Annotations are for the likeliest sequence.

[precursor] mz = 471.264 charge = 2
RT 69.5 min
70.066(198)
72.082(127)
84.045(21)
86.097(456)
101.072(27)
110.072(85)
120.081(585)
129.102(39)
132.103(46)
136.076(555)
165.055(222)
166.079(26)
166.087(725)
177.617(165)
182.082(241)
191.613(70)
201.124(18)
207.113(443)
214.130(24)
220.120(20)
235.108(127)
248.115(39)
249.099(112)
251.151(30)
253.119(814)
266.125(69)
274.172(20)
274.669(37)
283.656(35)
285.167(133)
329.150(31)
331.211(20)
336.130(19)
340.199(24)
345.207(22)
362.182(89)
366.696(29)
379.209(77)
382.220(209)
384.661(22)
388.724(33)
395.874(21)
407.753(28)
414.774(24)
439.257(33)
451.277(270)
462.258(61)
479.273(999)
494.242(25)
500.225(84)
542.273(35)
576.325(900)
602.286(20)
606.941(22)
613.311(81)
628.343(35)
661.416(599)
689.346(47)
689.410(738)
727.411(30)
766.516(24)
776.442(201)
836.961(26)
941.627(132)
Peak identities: 70.066 = immonium P, 86.097 = immonium L/I, 120.081 = immonium F, 166.087 = y1, 191.613 = b4(2+), 201.124 = LS internal, 214.130 = b2, 235.108 = y2-H2O, 253.119 = y2, 285.167 = b3, 345.207 = b7(2+), 382.220 = b4, 388.724 = b8(2+), 451.277 = a5, 462.258 = precursor-H2O(2+), 479.273 = b5, 576.325 = b6, 661.416 = a7, 689.410 = b7, 776.442 = b8
Top candidate: GRAPPPLSF
Certainty: firm
Mods: none
Formula: C44H68N12O11
Share of listed intensity explained: 68%
Source protein: Sickle tail protein homolog (KIAA1217, Q5T5P2)
Species: Homo sapiens
Order taken from the database: G1-R2

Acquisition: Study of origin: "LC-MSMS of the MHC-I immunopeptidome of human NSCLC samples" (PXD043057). This one is from Homo sapiens. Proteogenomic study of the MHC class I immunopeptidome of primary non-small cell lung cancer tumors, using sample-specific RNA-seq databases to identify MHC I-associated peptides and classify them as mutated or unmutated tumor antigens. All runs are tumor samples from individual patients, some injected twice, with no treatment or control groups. Take into account that no protease digestion was applied to these peptides. Measurements were performed with orbitrap as the instrument.